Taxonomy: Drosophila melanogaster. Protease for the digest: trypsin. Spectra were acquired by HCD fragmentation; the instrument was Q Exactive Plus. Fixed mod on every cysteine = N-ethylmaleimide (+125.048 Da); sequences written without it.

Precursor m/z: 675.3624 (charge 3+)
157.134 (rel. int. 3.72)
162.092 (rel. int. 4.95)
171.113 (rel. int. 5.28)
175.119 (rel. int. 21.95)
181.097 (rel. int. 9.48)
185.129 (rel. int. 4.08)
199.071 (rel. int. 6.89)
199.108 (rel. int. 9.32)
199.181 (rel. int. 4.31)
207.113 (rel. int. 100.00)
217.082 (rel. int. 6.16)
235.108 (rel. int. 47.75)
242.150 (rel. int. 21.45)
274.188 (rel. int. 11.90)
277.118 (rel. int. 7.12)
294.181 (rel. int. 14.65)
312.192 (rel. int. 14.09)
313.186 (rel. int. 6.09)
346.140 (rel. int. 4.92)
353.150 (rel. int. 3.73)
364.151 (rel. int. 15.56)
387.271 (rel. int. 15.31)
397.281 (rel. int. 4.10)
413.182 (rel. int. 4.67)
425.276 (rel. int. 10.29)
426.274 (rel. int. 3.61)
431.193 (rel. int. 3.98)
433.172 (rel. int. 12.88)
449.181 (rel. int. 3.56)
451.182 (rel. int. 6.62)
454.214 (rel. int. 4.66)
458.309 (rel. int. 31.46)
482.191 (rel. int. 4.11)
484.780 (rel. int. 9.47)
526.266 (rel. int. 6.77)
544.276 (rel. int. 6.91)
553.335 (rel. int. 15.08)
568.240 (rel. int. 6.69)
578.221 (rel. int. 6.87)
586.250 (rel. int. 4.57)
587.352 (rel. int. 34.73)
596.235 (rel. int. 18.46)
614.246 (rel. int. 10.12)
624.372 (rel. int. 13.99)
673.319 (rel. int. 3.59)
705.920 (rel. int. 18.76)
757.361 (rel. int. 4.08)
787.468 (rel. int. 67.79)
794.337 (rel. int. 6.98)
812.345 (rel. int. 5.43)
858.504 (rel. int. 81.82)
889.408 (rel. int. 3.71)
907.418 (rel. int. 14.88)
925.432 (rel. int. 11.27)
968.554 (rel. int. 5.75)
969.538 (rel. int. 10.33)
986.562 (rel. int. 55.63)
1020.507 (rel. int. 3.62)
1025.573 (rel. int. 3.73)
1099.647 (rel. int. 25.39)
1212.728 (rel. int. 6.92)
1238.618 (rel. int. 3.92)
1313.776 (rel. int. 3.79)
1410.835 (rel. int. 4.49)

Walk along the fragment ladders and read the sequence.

Neutral precursor mass: 2023.065 Da, from m/z 675.3624 at charge 3+.

y series, C-terminal end first, starting from the mass of water plus a proton (19.018):
y1 175.119: +156.101 = R
y2 274.188: +99.069 = V
y3 387.271: +113.083 = L/I
y4 458.309: +71.038 = A
y5 587.352: +129.043 = E
y7 787.468: +200.116 = a gap that fits L/I + S, or T + V (order open)
y8 858.504: +71.036 = A
y9 986.562: +128.058 = Q
y10 1099.647: +113.085 = L/I
y11 1212.728: +113.081 = L/I
y12 1313.776: +101.048 = T
y13 1410.835: +97.059 = P
How far from the last y ion to MH+? 613.24 = a gap of unknown composition

The b ions, taken from the N-terminus, build up from a proton (1.007):
b2 235.108: +234.101 = a gap that fits A + Y, or F + S, or H + P (order open)
b3 364.151: +129.043 = E
b4 451.182: +87.031 = S
b5 614.246: +163.064 = Y
b7 812.345: +198.099 = a gap that fits P + T (order open)
b8 925.432: +113.087 = L/I

So far the sequence reads [234.101]ESYPTLLQA[200.116]EALVR, with masses in place of the unread parts. L stands for leucine or isoleucine, which have the same mass.

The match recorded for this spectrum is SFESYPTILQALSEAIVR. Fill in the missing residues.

234.101: SF, 234.100 by calculation
200.116: LS, 200.116 by calculation
Total: 2023.063 Da calculated, 2023.065 Da from the precursor.

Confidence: 99%
Marked peaks:
157.134  internal AL-CO
171.113  internal PT-CO
175.119  y1
181.097  internal PT-H2O
185.129  internal AL
199.071  internal ES-H2O
199.108  internal PT
207.113  a2
217.082  internal ES
235.108  b2
242.150  internal LQ
274.188  y2
277.118  internal FE
294.181  y5 2+
312.192  internal PTI
313.186  internal LQA
346.140  b3-H2O
364.151  b3
387.271  y3
425.276  internal PTIL
426.274  internal ILQA
433.172  b4-H2O
451.182  b4
458.309  y4
484.780  y9-H2O 2+
553.335  internal PTILQ
586.250  a5
587.352  y5
596.235  b5-H2O
614.246  b5
624.372  internal PTILQA
705.920  y13 2+
787.468  y7
794.337  b7-H2O
812.345  b7
858.504  y8
907.418  b8-H2O
925.432  b8
968.554  y9-H2O
969.538  y9-NH3
986.562  y9
1020.507  b9-H2O
1099.647  y10
1212.728  y11
1313.776  y12
1410.835  y13